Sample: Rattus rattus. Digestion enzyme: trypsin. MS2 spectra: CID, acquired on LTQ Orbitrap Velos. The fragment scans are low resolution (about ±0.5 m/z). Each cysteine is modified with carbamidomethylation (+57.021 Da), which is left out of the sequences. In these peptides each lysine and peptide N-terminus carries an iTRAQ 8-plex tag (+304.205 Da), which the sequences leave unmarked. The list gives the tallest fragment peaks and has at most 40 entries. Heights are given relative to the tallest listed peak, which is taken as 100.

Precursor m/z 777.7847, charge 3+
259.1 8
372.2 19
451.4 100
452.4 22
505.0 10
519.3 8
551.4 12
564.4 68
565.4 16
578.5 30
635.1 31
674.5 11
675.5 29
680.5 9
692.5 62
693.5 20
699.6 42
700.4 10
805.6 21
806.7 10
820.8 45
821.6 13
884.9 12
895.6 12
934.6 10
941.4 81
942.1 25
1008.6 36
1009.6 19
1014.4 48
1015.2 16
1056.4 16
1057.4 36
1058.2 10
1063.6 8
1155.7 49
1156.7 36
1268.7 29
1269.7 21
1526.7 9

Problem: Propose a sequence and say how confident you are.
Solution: FVETNLFLEEIQIK
Assignment confidence: 99%
Other contenders: none in contention

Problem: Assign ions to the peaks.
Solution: 451.4 y_1, 941.4 b_13²⁺, 564.4 y_2, 692.5 y_3, 1155.7 b_7, 820.8 b_11²⁺, 699.6 b_9²⁺, 1156.7 b_7+i, 1008.6 b_6, 635.1 b_8²⁺, 578.5 b_7²⁺, 675.5 y_3-NH3, 1268.7 b_8, 805.6 y_4, 1269.7 b_8+i, 693.5 y_3+i, 1009.6 b_6+i, 565.4 y_2+i, 884.9 b_12²⁺, 551.4 b_2, 895.6 b_5, 674.5 y_3-H2O, 806.7 y_4+i, 934.6 y_5, 505.0 b_6²⁺, 680.5 b_3, 1526.7 b_10, 1063.6 y_6

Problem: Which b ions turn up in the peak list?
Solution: b2, b3, b5, b6, b7, b8, b9, b10, b11, b12 and b13.